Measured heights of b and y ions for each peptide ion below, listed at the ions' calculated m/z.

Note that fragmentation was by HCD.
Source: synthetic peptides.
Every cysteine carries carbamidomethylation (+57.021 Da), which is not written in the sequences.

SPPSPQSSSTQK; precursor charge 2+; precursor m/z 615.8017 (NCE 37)
147.113 : 13 y1
185.092 : 55 b2
282.145 : 12 b3
369.177 : 11 b4
431.717 : 28 y8++
463.251 : 13 y4
572.286 : 51 y11++
637.315 : 18 y6
862.427 : 77 y8
949.458 : 19 y9
1046.511 : 100 y10

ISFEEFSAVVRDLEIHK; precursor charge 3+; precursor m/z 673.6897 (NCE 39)
147.113 : 39 y1
201.123 : 60 b2
284.172 : 100 y2
348.192 : 5 b3
397.256 : 28 y3
526.298 : 7 y4
633.862 : 13 y11++
639.382 : 14 y5
707.396 : 19 y12++
771.917 : 25 y13++
836.439 : 23 y14++
909.973 : 10 y15++
953.489 : 16 y16++
1009.579 : 18 y8
1266.716 : 24 y11
1380.679 : 6 b12
1413.785 : 11 y12
1542.828 : 9 y13
1622.806 : 19 b14

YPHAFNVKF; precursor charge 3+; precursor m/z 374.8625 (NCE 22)
166.086 : 10 y1
197.128 : 1 y3++
199.595 : 1 b3++
254.150 : 1 y4++
261.123 : 1 b2
294.181 : 10 y2
308.648 : 1 b5++
327.684 : 1 y5++
365.669 : 2 b6++
393.250 : 6 y3
398.182 : 7 b3
415.203 : 1 b7++
431.732 : 11 y7++
469.219 : 6 b4
479.251 : 3 b8++
480.259 : 100 y8++
507.293 : 10 y4
616.288 : 2 b5
654.361 : 3 y5
725.398 : 7 y6
730.331 : 3 b6
829.399 : 3 b7
862.457 : 1 y7

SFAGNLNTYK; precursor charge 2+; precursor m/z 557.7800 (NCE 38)
147.113 : 37 y1
235.108 : 100 b2
306.145 : 8 b3
310.176 : 36 y2
411.224 : 36 y3
525.267 : 39 y4
638.351 : 21 y5
752.394 : 17 y6
809.415 : 50 y7
880.452 : 72 y8

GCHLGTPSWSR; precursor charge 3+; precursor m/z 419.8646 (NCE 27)
175.119 : 17 y1
218.059 : 2 b2
224.619 : 2 y3++
262.151 : 28 y2
313.639 : 2 b6++
316.661 : 95 y5++
355.118 : 22 b3
362.166 : 5 b7++
448.230 : 65 y3
468.202 : 14 b4
525.224 : 15 b5
535.262 : 100 y4
626.271 : 35 b6
632.315 : 70 y5

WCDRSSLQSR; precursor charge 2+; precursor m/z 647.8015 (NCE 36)
175.119 : 100 y1
262.151 : 9 y2
417.233 : 90 y7++
474.746 : 13 y8++
503.294 : 10 y4
554.762 : 13 y9++
590.326 : 13 y5
677.358 : 45 y6
905.393 : 15 b7
1033.452 : 11 b8

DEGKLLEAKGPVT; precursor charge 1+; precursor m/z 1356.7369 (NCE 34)
219.134 : 3 y2
245.077 : 28 b2
302.098 : 11 b3
316.187 : 16 y3
373.208 : 28 y4
430.193 : 54 b4
501.303 : 94 y5
543.277 : 100 b5
572.340 : 61 y6
656.361 : 58 b6
701.383 : 20 y7
785.404 : 29 b7
814.467 : 14 y8
856.441 : 38 b8
927.551 : 8 y9
984.536 : 35 b9
1041.557 : 26 b10

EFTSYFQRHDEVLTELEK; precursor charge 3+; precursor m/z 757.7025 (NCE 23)
147.113 : 16 y1
276.155 : 4 y2
277.118 : 21 b2
378.166 : 7 b3
389.239 : 9 y3
598.778 : 11 b9++
606.809 : 3 y10++
619.330 : 4 y5
656.291 : 24 b10++
684.859 : 17 y11++
720.813 : 17 b11++
732.414 : 15 y6
748.889 : 34 y12++
770.347 : 21 b12++
822.423 : 43 y13++
826.889 : 9 b13++
831.482 : 9 y7
877.413 : 3 b14++
903.955 : 30 y14++
941.934 : 20 b15++
947.471 : 51 y15++
960.525 : 12 y8
997.995 : 87 y16++
998.476 : 100 b16++
1062.997 : 16 b17++
1075.552 : 9 y9

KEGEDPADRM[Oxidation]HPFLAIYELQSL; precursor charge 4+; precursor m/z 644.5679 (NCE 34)
110.071 : 9 immonium H
132.102 : 55 y1
219.134 : 90 y2
258.145 : 3 b2
315.166 : 2 b3
347.193 : 4 y3
509.561 : 15 b13+++
547.256 : 25 b14+++
559.236 : 39 b5
570.935 : 100 b15+++
608.630 : 36 b16+++
641.778 : 24 b11++
662.984 : 12 b17+++
705.998 : 26 b18+++
727.326 : 3 b7
763.838 : 10 b13++
820.380 : 15 b14++
855.899 : 72 b15++
912.441 : 61 b16++
993.973 : 16 b17++
1058.494 : 25 b18++
1115.036 : 3 b19++

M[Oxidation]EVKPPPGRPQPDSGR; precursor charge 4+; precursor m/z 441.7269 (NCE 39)
175.119 : 9 y1
232.140 : 2 y2
266.130 : 1 y5++
277.085 : 6 b2
301.154 : 3 b5++
319.172 : 42 y3
356.184 : 1 y10+++
376.154 : 6 b3
388.535 : 6 y11+++
420.886 : 3 y12+++
434.199 : 4 y4
456.736 : 1 y8++
485.247 : 13 y9++
504.249 : 2 b4
531.252 : 9 y5
533.773 : 100 y10++
582.299 : 32 y11++
601.301 : 2 b5
630.826 : 19 y12++
756.363 : 22 y7